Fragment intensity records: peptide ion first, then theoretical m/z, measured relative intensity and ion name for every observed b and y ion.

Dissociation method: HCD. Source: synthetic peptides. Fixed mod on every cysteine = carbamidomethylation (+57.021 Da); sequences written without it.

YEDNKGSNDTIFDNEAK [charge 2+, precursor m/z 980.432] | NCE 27
- mz: 1499.629 rel: 0.22 id: b13
- mz: 1310.586 rel: 1.00 id: y12
- mz: 1253.564 rel: 0.22 id: y11
- mz: 1237.533 rel: 0.22 id: b11
- mz: 1166.532 rel: 0.11 id: y10
- mz: 1052.490 rel: 0.11 id: y9
- mz: 1023.401 rel: 0.22 id: b9
- mz: 937.463 rel: 0.33 id: y8
- mz: 898.900 rel: 0.11 id: y16 2+
- mz: 836.415 rel: 0.11 id: y7
- mz: 834.379 rel: 0.56 id: y15 2+
- mz: 776.866 rel: 0.67 id: y14 2+
- mz: 723.331 rel: 0.56 id: y6
- mz: 719.844 rel: 0.11 id: y13 2+
- mz: 650.278 rel: 0.22 id: b5
- mz: 576.262 rel: 0.22 id: y5
- mz: 522.183 rel: 0.11 id: b4
- mz: 461.235 rel: 0.44 id: y4
- mz: 293.113 rel: 0.11 id: b2
- mz: 218.150 rel: 0.33 id: y2

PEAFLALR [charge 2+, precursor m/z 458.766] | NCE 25
- mz: 819.472 rel: 0.53 id: y7
- mz: 690.430 rel: 1.00 id: y6
- mz: 629.329 rel: 0.02 id: b6
- mz: 619.393 rel: 0.28 id: y5
- mz: 558.292 rel: 0.02 id: b5
- mz: 472.324 rel: 0.16 id: y4
- mz: 445.208 rel: 0.05 id: b4
- mz: 359.240 rel: 0.11 id: y3
- mz: 298.140 rel: 0.20 id: b3
- mz: 288.203 rel: 0.03 id: y2
- mz: 227.103 rel: 0.40 id: b2
- mz: 175.119 rel: 0.08 id: y1

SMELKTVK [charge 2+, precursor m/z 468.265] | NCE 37
- mz: 848.491 rel: 0.07 id: y7
- mz: 717.451 rel: 1.00 id: y6
- mz: 690.349 rel: 0.11 id: b6
- mz: 589.301 rel: 0.02 id: b5
- mz: 588.408 rel: 0.63 id: y5
- mz: 475.324 rel: 0.45 id: y4
- mz: 461.206 rel: 0.07 id: b4
- mz: 424.749 rel: 0.20 id: y7 2+
- mz: 359.229 rel: 0.04 id: y6 2+
- mz: 348.122 rel: 0.41 id: b3
- mz: 347.229 rel: 0.77 id: y3
- mz: 294.708 rel: 0.02 id: y5 2+
- mz: 246.181 rel: 0.25 id: y2
- mz: 219.080 rel: 0.75 id: b2
- mz: 147.113 rel: 0.80 id: y1